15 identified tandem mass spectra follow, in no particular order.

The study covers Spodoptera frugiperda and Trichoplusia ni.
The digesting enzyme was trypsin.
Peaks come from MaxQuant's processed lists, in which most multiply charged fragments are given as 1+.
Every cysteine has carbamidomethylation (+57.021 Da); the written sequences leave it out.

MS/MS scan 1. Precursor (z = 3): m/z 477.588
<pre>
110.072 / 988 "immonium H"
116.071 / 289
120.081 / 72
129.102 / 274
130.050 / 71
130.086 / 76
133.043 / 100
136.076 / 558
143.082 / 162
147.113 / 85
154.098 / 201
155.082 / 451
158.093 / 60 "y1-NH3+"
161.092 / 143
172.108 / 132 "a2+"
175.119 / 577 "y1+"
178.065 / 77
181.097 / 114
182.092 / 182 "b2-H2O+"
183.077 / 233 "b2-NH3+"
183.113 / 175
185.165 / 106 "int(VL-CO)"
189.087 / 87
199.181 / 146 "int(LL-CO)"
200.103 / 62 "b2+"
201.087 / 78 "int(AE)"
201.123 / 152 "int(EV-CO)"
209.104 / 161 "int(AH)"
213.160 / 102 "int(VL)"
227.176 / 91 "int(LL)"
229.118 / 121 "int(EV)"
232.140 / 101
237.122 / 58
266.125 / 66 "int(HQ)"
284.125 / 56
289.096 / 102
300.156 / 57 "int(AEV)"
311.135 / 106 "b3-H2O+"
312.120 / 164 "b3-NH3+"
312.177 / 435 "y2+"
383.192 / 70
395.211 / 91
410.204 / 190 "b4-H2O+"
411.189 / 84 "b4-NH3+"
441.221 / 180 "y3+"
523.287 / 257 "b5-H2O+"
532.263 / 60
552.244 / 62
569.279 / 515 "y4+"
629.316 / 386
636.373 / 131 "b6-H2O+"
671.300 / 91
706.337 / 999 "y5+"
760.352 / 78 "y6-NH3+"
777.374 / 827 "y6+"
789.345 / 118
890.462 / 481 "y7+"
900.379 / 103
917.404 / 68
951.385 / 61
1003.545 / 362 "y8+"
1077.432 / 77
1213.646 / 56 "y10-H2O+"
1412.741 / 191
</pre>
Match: QAEVLLAHQEHR (confidence 0.99)
Modified residues: none
Chemical formula: C61H99N21O19
Backbone bonds with an ion: 9 of 11

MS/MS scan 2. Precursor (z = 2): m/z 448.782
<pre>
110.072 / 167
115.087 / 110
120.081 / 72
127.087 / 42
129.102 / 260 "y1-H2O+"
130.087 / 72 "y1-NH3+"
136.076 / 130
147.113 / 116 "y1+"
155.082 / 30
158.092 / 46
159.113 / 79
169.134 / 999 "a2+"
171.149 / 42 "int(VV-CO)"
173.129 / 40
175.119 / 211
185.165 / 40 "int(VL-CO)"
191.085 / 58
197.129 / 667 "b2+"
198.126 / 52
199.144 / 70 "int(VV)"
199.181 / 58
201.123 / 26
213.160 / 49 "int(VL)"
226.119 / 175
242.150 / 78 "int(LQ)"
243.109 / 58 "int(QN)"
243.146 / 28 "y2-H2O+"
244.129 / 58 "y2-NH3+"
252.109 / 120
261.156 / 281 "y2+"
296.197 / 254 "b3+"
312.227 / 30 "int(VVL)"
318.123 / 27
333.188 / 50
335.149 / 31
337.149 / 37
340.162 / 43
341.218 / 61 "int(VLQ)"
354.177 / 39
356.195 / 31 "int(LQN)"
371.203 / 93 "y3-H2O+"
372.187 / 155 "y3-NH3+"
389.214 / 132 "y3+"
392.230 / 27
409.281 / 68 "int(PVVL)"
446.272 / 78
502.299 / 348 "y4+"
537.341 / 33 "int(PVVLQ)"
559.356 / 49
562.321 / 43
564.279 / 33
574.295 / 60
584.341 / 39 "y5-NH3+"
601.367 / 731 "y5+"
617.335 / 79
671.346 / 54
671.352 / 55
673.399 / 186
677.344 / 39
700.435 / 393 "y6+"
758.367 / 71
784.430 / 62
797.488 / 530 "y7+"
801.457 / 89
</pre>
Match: VPVVLQNK (confidence 0.99)
Modified residues: none
Chemical formula: C41H73N11O11
Backbone bonds with an ion: 7 of 7

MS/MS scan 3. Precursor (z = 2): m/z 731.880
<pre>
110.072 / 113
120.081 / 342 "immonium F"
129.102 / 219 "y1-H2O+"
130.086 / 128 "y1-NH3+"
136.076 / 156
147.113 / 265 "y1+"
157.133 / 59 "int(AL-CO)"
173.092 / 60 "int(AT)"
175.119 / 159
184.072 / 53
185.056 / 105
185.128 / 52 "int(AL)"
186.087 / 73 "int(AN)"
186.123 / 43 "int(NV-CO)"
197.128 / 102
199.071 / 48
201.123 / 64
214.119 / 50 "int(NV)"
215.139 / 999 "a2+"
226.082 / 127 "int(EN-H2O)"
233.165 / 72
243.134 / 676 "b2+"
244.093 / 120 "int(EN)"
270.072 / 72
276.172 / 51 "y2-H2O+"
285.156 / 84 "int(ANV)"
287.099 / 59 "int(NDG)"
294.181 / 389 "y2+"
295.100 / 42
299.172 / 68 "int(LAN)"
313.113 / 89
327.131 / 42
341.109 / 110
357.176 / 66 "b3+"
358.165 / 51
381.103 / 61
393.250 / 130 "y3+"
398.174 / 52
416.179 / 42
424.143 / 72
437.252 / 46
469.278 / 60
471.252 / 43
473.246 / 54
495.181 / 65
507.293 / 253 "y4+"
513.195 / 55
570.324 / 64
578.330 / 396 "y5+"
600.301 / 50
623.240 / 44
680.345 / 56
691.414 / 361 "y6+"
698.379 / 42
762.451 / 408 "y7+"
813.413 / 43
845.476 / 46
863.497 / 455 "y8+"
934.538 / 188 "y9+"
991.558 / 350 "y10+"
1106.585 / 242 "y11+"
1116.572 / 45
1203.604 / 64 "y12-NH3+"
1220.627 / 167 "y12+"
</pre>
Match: LENDGATALANVFK (confidence 0.99)
Modified residues: none
Chemical formula: C64H103N17O22
Backbone bonds with an ion: 12 of 13

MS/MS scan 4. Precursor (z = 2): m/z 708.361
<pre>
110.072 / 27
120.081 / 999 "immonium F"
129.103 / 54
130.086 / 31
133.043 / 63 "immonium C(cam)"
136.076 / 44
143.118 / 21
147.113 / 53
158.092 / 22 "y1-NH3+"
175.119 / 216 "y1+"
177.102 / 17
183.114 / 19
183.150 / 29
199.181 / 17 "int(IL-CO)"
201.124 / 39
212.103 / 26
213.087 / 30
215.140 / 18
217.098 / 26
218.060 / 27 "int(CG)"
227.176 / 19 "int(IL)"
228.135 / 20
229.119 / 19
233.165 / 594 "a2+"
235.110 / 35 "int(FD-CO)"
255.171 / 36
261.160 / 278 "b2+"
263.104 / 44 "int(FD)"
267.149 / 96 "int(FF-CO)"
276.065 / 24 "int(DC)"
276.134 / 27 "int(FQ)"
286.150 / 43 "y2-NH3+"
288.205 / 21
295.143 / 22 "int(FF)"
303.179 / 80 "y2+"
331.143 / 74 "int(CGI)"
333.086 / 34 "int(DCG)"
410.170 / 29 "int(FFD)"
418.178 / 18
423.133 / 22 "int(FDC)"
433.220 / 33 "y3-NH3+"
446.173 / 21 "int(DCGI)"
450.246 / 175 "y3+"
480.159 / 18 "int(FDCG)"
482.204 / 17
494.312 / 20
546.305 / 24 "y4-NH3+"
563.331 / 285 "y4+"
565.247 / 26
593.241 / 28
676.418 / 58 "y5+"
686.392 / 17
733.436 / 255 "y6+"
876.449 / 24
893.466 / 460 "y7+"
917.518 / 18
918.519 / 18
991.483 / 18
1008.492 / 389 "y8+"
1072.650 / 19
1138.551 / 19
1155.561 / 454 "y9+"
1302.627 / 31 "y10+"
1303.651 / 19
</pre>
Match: LFFDCGILFQR (confidence 0.99)
Modified residues: only the fixed ones
Chemical formula: C67H98N16O16S
Backbone bonds with an ion: 10 of 10

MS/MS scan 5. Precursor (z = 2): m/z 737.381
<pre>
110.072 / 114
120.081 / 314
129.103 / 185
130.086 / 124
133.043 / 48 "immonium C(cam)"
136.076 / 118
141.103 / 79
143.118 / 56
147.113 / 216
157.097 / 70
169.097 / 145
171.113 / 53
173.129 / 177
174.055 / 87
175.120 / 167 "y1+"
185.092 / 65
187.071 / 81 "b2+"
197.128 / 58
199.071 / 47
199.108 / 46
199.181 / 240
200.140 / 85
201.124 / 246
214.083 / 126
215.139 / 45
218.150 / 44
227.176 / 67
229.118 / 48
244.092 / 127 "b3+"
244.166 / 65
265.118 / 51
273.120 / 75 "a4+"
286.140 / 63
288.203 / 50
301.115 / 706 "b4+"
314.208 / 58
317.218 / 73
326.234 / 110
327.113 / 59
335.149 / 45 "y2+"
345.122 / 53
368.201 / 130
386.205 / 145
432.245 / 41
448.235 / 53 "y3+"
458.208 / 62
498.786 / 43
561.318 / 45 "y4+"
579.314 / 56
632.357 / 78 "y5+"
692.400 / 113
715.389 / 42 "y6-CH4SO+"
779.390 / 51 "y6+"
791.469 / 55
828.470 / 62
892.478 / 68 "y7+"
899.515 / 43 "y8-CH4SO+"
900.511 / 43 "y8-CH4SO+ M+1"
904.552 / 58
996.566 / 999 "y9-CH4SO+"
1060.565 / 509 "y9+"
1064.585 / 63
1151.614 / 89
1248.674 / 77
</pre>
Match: DAGGIPALM(+15.99)ALLCR (confidence 0.99)
Modified residues: oxidation on M9
Chemical formula: C62H108N18O19S2
Backbone bonds with an ion: 11 of 13

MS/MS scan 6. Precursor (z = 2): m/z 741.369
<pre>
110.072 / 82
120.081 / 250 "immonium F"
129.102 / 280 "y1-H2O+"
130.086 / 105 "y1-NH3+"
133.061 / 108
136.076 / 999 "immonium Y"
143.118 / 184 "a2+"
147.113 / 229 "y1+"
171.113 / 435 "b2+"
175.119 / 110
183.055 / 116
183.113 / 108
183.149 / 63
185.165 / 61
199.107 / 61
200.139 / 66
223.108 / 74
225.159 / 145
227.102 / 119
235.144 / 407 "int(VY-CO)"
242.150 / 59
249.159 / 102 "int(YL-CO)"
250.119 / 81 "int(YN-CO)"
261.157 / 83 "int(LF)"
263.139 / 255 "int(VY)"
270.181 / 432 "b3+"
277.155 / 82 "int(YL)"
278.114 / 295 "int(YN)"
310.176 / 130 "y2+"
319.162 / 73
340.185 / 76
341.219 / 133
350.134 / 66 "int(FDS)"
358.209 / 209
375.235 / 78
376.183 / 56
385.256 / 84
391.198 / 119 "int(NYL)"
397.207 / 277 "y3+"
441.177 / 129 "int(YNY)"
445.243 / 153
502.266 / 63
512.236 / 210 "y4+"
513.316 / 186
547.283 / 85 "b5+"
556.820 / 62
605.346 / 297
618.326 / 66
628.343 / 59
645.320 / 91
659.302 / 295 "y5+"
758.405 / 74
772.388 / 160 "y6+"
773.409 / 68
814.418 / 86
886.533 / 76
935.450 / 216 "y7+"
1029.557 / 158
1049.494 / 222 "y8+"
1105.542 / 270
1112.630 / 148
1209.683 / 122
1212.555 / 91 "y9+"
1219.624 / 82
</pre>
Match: LGVYNYLFDSYK (confidence 0.99)
Modified residues: none
Chemical formula: C72H100N14O20
Backbone bonds with an ion: 10 of 11

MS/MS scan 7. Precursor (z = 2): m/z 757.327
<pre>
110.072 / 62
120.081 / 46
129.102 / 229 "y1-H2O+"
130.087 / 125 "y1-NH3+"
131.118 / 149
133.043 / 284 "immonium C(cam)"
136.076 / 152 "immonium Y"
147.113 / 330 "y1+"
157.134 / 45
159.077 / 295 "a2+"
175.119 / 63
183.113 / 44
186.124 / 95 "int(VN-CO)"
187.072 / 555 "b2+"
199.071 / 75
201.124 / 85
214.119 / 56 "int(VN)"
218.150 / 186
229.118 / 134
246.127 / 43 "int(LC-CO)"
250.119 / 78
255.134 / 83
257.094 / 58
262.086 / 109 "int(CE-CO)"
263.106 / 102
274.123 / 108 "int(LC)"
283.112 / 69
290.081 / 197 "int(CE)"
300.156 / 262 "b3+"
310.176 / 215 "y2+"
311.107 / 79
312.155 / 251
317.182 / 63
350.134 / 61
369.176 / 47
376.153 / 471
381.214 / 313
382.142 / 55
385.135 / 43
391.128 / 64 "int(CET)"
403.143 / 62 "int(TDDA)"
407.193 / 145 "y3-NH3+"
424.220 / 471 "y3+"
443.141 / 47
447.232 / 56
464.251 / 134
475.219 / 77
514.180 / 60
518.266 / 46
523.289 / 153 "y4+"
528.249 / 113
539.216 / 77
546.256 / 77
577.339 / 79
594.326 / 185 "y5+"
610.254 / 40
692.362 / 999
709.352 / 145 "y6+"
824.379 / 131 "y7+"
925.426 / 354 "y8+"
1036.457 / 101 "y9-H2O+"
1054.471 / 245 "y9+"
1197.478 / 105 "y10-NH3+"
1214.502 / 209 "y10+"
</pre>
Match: DALCETDDAVNYK (confidence 0.99)
Modified residues: only the fixed ones
Chemical formula: C62H96N16O26S
Backbone bonds with an ion: 11 of 12

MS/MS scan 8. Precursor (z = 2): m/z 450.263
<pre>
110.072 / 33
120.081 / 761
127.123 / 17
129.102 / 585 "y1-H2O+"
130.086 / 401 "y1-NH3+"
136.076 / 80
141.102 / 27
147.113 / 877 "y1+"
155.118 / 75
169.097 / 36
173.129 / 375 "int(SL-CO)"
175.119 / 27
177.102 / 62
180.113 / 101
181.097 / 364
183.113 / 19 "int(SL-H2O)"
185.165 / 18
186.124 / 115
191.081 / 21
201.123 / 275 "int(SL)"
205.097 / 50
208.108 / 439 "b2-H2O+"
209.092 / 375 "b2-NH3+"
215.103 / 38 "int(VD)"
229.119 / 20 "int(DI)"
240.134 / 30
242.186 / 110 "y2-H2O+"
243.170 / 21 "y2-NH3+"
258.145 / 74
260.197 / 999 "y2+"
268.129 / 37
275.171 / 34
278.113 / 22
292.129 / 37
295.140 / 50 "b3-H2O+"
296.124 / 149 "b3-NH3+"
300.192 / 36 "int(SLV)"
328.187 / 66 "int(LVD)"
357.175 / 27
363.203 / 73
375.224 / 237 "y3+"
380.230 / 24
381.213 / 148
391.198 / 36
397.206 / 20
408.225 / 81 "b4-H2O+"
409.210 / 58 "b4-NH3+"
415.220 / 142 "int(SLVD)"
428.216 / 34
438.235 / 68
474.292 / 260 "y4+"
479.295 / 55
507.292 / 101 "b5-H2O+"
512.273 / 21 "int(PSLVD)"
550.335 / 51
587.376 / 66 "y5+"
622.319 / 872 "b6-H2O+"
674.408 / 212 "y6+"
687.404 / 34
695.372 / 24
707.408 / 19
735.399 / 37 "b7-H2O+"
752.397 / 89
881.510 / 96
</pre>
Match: QPSLVDIK (confidence 0.99)
Modified residues: none
Chemical formula: C40H70N10O13
Backbone bonds with an ion: 6 of 7

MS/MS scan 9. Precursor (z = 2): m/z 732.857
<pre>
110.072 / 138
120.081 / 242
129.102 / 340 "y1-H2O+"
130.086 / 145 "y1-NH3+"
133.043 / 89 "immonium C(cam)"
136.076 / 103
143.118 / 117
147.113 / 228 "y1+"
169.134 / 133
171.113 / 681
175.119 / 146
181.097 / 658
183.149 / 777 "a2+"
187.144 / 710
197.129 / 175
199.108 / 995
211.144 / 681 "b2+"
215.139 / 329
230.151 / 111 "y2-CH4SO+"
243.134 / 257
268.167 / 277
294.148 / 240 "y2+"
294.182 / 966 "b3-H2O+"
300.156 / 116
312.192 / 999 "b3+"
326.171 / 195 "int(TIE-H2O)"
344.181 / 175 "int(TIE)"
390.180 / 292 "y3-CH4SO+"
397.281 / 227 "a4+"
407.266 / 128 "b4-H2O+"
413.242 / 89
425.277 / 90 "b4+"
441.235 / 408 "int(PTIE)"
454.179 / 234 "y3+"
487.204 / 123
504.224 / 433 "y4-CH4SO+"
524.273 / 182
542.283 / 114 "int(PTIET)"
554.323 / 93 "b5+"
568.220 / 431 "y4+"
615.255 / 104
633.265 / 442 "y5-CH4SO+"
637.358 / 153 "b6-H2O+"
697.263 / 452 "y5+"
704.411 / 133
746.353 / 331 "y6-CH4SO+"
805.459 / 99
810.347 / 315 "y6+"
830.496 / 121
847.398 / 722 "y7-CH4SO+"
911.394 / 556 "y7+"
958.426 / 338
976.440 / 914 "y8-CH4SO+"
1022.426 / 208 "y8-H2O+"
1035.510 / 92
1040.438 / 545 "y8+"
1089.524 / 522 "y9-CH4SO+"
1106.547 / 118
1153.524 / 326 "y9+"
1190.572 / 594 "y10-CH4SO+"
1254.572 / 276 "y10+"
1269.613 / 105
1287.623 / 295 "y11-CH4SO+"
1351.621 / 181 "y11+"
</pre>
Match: LPTIETIENCM(+15.99)K (confidence 0.99)
Modified residues: oxidation on M11
Chemical formula: C61H105N15O22S2
Backbone bonds with an ion: 11 of 11

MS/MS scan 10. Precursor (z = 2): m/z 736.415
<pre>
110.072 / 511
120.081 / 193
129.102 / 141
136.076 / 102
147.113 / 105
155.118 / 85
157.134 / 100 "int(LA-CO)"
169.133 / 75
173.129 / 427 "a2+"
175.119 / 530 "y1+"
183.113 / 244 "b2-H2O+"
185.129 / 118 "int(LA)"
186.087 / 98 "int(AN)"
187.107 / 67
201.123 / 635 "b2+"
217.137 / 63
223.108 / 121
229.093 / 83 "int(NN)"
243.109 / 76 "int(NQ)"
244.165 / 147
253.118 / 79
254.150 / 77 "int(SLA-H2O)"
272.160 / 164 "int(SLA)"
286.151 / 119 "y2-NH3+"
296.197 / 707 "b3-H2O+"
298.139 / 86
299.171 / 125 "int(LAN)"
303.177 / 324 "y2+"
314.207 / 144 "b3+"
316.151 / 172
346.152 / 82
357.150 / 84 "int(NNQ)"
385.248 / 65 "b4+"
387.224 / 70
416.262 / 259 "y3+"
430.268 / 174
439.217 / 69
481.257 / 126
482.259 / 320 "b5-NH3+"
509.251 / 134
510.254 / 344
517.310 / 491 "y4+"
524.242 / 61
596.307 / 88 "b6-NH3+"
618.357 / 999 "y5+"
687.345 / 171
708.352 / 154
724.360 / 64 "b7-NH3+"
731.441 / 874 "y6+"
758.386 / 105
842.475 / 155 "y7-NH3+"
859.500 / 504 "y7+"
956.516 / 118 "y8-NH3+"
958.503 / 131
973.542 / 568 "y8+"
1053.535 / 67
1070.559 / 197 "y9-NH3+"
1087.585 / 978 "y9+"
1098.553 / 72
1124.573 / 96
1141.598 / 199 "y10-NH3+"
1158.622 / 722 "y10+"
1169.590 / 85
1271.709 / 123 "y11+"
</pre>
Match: LSLANNQLTTLQR (confidence 0.99)
Modified residues: none
Chemical formula: C62H110N20O21
Backbone bonds with an ion: 11 of 12

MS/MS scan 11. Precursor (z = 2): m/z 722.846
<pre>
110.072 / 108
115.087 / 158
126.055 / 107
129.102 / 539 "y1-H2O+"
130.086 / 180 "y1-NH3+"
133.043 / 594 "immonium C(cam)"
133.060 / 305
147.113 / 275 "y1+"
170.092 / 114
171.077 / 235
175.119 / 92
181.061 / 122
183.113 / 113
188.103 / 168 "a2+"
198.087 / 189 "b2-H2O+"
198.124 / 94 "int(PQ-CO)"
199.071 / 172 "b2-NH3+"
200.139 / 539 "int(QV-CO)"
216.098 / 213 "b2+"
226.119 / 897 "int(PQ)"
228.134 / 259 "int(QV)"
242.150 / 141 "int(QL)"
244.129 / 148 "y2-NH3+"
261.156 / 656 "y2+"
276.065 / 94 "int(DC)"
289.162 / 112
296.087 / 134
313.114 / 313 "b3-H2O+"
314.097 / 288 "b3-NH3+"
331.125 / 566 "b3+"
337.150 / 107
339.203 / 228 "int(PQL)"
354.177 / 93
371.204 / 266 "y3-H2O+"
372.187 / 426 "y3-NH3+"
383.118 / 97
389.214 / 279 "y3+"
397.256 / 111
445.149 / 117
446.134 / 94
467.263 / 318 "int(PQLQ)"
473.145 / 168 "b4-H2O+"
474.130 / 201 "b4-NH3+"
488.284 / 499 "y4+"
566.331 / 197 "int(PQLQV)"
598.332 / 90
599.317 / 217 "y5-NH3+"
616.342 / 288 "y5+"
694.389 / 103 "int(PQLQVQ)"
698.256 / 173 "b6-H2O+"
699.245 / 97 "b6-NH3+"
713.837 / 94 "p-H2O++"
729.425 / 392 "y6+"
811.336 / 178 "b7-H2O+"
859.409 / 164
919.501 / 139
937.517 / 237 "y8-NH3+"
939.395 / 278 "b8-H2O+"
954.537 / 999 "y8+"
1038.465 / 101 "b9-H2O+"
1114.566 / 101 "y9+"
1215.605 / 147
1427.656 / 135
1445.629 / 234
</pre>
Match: QSDCPQLQVQNK (confidence 0.99)
Modified residues: only the fixed ones
Chemical formula: C58H97N19O22S
Backbone bonds with an ion: 9 of 11

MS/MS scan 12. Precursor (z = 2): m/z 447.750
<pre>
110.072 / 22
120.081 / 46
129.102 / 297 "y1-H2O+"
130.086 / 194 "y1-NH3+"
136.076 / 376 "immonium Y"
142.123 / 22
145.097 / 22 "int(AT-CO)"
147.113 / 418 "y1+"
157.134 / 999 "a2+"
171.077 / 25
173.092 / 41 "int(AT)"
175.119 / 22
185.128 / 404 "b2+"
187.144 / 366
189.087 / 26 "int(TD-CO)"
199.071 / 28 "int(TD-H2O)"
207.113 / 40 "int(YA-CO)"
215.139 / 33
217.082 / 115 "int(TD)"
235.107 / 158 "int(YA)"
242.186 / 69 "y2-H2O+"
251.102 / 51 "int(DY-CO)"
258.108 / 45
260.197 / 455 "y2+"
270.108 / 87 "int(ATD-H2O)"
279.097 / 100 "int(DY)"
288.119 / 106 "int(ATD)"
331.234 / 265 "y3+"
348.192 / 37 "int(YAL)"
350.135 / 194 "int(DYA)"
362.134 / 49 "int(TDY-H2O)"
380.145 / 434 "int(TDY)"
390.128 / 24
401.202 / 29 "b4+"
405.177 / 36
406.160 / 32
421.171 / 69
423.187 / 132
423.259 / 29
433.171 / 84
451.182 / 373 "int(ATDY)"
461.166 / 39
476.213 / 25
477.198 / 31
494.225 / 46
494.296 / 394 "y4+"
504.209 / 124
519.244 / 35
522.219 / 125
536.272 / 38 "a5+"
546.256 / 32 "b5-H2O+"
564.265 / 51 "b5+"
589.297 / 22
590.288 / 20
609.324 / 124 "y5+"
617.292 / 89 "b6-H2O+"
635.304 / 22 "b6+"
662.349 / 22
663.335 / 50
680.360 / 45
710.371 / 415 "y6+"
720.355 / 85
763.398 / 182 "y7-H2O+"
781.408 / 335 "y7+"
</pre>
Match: LATDYALK (confidence 0.99)
Modified residues: none
Chemical formula: C41H67N9O13
Backbone bonds with an ion: 7 of 7

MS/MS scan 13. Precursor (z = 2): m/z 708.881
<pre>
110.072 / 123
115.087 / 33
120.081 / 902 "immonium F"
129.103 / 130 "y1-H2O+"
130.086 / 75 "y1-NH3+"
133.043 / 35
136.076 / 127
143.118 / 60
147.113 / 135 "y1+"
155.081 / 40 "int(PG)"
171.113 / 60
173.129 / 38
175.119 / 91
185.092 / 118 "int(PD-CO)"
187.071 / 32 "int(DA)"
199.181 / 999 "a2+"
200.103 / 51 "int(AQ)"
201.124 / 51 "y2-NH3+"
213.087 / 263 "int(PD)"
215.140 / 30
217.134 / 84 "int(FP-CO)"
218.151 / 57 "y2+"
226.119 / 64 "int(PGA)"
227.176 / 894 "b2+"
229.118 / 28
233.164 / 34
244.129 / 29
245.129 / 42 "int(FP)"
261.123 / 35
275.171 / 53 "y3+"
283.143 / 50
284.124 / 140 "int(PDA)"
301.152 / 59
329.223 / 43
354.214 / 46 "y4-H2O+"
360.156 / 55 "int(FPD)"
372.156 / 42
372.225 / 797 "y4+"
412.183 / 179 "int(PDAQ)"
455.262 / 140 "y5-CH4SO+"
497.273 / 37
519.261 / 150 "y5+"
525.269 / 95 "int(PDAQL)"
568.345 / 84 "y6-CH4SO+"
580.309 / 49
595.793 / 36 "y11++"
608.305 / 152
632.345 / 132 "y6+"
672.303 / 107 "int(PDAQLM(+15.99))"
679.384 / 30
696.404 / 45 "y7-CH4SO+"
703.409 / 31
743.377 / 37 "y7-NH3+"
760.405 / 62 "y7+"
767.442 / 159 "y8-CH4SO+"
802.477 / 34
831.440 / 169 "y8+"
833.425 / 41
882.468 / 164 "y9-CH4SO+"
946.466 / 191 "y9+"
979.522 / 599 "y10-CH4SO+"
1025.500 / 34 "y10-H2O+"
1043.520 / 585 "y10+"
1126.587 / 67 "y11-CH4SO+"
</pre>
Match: LLFPDAQLM(+15.99)PGAK (confidence 0.99)
Modified residues: oxidation on M9
Chemical formula: C65H105N15O18S
Backbone bonds with an ion: 11 of 12
From protein: pseudouridine 5'-phosphatase (LOC118277999, A0A2H1WMW9)

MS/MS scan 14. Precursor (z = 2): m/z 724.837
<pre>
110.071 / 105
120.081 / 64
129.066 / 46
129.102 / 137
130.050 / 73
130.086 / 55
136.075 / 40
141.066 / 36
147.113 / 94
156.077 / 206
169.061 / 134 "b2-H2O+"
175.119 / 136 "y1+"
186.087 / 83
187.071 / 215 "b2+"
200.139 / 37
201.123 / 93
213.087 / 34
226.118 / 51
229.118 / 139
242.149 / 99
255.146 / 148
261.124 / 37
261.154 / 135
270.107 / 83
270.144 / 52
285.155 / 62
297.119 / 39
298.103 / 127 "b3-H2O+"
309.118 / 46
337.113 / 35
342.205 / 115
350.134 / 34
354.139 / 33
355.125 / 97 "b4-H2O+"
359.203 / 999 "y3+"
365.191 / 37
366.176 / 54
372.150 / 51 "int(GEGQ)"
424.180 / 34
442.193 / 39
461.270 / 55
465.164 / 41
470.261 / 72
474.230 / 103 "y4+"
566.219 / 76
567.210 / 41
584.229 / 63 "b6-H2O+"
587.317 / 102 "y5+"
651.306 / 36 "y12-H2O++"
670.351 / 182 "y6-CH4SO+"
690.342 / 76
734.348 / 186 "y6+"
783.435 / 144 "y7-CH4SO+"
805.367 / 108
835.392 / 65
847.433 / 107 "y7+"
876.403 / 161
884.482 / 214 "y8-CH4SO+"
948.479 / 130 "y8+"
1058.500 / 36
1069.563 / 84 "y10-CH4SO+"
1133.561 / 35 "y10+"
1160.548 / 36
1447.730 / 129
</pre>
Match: EGEGQTIM(+15.99)LDPSR (confidence 0.99)
Modified residues: oxidation on M8
Chemical formula: C58H97N17O24S
Backbone bonds with an ion: 9 of 12

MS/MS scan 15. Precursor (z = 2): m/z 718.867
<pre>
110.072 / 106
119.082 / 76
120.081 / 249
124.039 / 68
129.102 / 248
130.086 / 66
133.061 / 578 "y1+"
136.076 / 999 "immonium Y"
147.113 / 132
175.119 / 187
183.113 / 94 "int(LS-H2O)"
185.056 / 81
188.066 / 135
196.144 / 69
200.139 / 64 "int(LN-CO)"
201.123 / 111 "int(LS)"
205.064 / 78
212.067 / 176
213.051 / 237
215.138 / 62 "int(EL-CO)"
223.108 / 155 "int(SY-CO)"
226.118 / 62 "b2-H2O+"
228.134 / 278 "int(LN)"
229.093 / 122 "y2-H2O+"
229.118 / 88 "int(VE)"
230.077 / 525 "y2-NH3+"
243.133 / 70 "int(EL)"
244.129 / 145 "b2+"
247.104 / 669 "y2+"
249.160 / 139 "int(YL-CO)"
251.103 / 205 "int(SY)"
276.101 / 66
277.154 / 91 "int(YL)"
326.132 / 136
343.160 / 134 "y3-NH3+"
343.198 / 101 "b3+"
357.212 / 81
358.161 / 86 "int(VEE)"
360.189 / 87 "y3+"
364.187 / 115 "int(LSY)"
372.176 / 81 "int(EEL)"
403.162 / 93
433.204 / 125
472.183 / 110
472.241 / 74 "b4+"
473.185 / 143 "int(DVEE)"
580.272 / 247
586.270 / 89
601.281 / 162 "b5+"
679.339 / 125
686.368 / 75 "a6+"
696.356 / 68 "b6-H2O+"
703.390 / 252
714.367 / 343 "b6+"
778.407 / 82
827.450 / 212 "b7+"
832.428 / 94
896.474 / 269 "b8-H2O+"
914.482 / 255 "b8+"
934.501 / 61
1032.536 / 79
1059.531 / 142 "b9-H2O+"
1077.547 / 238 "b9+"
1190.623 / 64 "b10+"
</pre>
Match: KDVEELLSYLNN (confidence 0.99)
Modified residues: none
Chemical formula: C63H101N15O23
Backbone bonds with an ion: 10 of 11